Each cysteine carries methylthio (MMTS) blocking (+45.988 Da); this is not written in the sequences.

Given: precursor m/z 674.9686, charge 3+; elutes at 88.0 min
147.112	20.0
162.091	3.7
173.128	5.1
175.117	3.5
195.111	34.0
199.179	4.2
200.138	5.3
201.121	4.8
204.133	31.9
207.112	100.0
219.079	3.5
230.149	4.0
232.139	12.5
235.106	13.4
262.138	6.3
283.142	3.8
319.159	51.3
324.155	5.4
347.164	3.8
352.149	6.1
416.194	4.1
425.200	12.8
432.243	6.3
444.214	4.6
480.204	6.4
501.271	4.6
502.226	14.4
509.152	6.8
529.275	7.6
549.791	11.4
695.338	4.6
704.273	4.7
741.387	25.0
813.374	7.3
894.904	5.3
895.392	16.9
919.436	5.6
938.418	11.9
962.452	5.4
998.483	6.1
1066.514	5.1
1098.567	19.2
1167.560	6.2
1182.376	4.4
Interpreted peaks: {"y1 +K": 147.112, "y2 +D": 262.138, "y3 +Y": 425.200, "y6 +GNV": 695.338, "y8 +NE": 938.418, "y9 +K": 1066.514, "y10 +T": 1167.560, "y14(2+)": 813.374, "y15(2+) +Y": 894.904, "b2 +SF": 235.106, "a2": 207.112, "YDDD internal": 509.152}
Candidate peptides:
1) SFYDDDITKNEGNVYDK | 0.99
Theoretical neutral mass: 2021.8854 Da
Explained intensity: 38%
Backbone bonds with an ion: 9 of 16
From protein: Protein NSG1 (NSG1, P38837)
Precursor neutral mass: 2021.884 Da
Peptide ends: one end was not made by the enzyme

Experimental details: Sample: Saccharomyces cerevisiae. The sample: material: whole cell lysate, affinity pulldown eluate; medium: YPD; time: mid-exponential phase. Digestion protease: trypsin. Note that the instrument was Q Exactive.